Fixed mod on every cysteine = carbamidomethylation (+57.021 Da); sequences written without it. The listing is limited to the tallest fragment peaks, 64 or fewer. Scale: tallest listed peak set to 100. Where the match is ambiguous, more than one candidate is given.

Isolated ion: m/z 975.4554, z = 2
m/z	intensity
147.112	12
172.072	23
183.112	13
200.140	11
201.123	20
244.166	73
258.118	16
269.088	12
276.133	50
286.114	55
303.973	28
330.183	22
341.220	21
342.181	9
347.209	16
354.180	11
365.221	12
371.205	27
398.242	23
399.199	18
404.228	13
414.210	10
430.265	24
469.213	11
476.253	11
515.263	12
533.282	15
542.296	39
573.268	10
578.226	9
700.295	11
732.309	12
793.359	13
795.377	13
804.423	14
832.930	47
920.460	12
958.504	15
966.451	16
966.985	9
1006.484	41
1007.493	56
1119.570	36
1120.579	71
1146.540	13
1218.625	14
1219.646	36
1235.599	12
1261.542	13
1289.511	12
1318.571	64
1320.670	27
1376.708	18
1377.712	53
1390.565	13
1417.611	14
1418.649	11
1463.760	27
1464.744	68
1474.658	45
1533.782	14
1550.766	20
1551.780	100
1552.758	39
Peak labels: 244.166 = y2, 1318.571 = y12, 1474.658 = y14, 430.265 = y4, 330.183 = b3-H2O, 201.123 = b2, 966.451 = precursor-H2O++, 533.282 = b5, 1417.611 = y13, 183.112 = b2-H2O, 1261.542 = y11, 793.359 = y15-NH3++, 147.112 = y1, 515.263 = b5-H2O, 476.253 = b4
Best hit: VTFQGVGDDDEDEISVPK
How sure: very likely
Modified residues: none
Monoisotopic mass: 1948.8902 Da
Bond coverage: 8 of 17
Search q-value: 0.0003
Source protein: CD2 antigen cytoplasmic tail-binding protein 2 (CD2BP2, A0AAA9T3B8)
Residues: 35-52
Protein's organism: Bos taurus
Observed mass: 1948.896 Da

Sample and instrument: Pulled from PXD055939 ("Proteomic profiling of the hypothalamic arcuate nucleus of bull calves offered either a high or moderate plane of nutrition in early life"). Origin (species): Bos taurus. The study asks how a high versus moderate plane of nutrition from 2 to 12 weeks of age affects the proteome of the hypothalamic arcuate nucleus in dairy bull calves, in the context of earlier reproductive development. Arcuate nucleus tissue was collected at 12 weeks of age from calves in both diet groups and analysed by label-free proteomics, alongside miRNA and mRNA sequencing. Sample conditions: material: hypothalamic arcuate nucleus. Digestion was done with trypsin. Note that the data were acquired on Q Exactive HF with HCD fragmentation.